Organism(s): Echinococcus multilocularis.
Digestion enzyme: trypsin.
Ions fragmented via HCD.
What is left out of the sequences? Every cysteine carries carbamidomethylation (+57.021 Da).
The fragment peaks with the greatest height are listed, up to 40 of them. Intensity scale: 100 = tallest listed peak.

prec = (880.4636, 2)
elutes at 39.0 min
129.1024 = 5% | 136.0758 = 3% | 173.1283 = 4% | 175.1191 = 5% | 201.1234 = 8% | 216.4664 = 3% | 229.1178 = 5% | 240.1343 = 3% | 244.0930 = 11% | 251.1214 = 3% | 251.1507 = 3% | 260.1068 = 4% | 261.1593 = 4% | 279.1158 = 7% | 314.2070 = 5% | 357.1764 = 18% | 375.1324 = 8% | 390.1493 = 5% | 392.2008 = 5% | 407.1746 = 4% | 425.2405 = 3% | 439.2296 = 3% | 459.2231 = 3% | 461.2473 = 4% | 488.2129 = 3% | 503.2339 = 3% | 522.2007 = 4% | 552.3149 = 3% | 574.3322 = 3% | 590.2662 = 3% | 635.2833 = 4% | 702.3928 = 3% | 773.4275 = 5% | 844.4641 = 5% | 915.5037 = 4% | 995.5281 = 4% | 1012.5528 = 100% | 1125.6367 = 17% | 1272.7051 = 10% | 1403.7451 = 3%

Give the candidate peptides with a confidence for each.
LDQMFLPAAAQIAQSR
How sure: 0.99

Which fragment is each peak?
1012.5528 -> y10, 357.1764 -> b3, 1125.6367 -> y11, 244.0930 -> internal DQ, 1272.7051 -> y12, 375.1324 -> internal DQM, 201.1234 -> a2, 279.1158 -> internal MF, 175.1191 -> y1, 773.4275 -> y7, 392.2008 -> internal MFL, 229.1178 -> b2, 844.4641 -> y8, 522.2007 -> internal DQMF, 261.1593 -> internal FL, 635.2833 -> b5, 461.2473 -> y4, 915.5037 -> y9, 260.1068 -> internal QM, 995.5281 -> y10-NH3, 407.1746 -> internal QMF, 488.2129 -> b4, 439.2296 -> internal PAAAQ, 240.1343 -> internal PAA, 251.1214 -> internal MF-CO, 552.3149 -> internal PAAAQI, 702.3928 -> y6, 574.3322 -> y5, 1403.7451 -> y13

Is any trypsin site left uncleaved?
None.

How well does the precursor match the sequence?
The calculated value is m/z 880.4616, and the resulting error is +2.2 ppm.

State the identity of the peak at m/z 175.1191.
m/z 175.1191, ion y1, the last residue (R), charge 1+.